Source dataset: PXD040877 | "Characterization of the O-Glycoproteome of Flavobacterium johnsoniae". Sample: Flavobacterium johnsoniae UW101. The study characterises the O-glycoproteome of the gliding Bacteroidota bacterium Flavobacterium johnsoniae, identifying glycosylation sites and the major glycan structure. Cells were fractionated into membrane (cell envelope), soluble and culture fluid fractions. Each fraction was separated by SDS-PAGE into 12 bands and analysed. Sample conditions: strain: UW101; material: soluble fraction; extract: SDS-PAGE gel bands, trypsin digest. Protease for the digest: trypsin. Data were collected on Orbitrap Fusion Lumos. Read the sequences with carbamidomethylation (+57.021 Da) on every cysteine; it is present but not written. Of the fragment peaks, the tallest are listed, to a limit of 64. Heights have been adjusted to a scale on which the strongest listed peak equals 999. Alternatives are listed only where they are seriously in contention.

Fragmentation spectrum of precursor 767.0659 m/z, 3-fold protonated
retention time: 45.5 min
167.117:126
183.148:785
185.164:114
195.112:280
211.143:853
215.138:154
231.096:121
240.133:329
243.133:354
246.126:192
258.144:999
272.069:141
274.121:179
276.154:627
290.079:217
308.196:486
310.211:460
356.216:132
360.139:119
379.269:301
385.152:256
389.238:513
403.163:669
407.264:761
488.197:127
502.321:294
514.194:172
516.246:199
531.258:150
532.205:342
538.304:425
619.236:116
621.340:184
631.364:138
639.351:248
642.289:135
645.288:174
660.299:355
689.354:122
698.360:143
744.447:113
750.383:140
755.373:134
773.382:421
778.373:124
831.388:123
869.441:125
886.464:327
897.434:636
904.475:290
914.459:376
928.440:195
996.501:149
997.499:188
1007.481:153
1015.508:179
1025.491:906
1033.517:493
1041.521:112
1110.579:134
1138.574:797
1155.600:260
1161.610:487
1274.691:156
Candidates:
1. PPLVMTEEQIKECLEIIEK (near certain)
Calculated mass: 2298.1851 Da
Protein's organism: Flavobacterium johnsoniae
Observed mass: 2298.176 Da
Peptide ends: one end was not made by the enzyme
Interpreted peaks:
mz,ion
258.144,y(2)-H2O
1025.491,b(9)
211.143,PL internal
1138.574,b(10)
183.148,PL-CO internal
407.264,b(4)
403.163,ECL internal
897.434,b(8)
276.154,y(2)
389.238,y(3)
1033.517,y(8)
1161.610,y(9)
308.196,b(3)
310.211,PLV internal
538.304,b(5)
243.133,LE internal
532.205,ECLE internal
886.464,y(7)-H2O
379.269,a(4)
502.321,y(4)
904.475,y(7)
195.112,b(2)
385.152,ECL-H2O internal
639.351,b(6)
290.079,EC internal
516.246,CLEI internal
246.126,CL-CO internal
997.499,a(9)
621.340,b(6)-H2O
1015.508,y(8)-H2O
274.121,CL internal
1274.691,y(10)
215.138,LE-CO internal
1007.481,b(9)-H2O
531.258,IKEC internal
996.501,y(16)++
698.360,b(12)++
272.069,EC-H2O internal
750.383,b(7)-H2O
631.364,y(5)
1110.579,a(10)
356.216,LEI internal
488.197,TEEQ internal
167.117,a(2)
869.441,a(8)
778.373,b(13)++
689.354,b(12)-H2O++
231.096,TE internal
360.139,TEE internal
744.447,y(6)